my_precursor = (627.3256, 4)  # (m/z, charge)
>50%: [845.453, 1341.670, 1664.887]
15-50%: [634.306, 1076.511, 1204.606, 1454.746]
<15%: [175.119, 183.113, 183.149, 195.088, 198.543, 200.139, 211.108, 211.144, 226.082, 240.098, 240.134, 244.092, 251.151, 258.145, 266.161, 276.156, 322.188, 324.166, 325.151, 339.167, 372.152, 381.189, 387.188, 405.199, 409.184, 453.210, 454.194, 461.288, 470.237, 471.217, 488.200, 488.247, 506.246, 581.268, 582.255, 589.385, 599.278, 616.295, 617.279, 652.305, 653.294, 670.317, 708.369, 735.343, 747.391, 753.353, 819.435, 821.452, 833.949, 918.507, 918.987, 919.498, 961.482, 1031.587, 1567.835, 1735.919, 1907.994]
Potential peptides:
  QVNEQATAPLIHKDDVIQTEEK [99%]
Modifications: none
Elemental formula: C107H176N30O39
Precursor error: +0.9 ppm
Share of listed intensity explained: 72%
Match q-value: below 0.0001
Source protein: Uncharacterized protein (FUT82_10830, A0A0B7GVH1)
Precursor neutral mass: 2505.273 Da
Stretches of unproven order: Q1-E4, D15-V16, E21-K22
What each peak is: {"y14": 1664.887, "y11": 1341.670, "y10": 1204.606, "y9": 1076.511, "y12": 1454.746, "y5": 634.306, "y4": 506.246, "b7-H2O": 753.353, "y6": 747.391, "y15": 1735.919, "internal HKD": 381.189, "internal PL": 211.144, "b5-H2O": 581.268, "internal PL-CO": 183.149, "y5-NH3": 617.279, "b3-NH3": 325.151, "b5": 599.278, "a2": 200.139, "internal HK": 266.161, "y2-H2O": 258.145, "y2": 276.156, "b4-H2O": 453.210, "y8": 961.482, "y13": 1567.835, "y17": 1907.994, "internal NEQ": 372.152, "b4": 471.217, "internal PLIH": 461.288, "y5-H2O": 616.295, "internal NE": 244.092, "b6-NH3": 653.294, "b2-NH3": 211.108, "y16(2+)": 918.987, "y3-H2O": 387.188, "b5-NH3": 582.255, "internal IH": 251.151, "b6-H2O": 652.305, "b6": 670.317, "internal NE-H2O": 226.082, "y3": 405.199, "internal PLIHK": 589.385, "b4-NH3": 454.194, "b3-H2O": 324.166, "internal QTEE": 488.200}

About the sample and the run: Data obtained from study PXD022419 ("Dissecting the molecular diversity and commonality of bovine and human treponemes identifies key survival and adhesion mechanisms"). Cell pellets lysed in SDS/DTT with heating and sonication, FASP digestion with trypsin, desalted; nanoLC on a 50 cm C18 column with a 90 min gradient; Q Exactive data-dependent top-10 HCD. Experimental condition: organism: Treponema phagedenis; material: cell pellet. Proteolysis: trypsin. Source instrument: Q Exactive.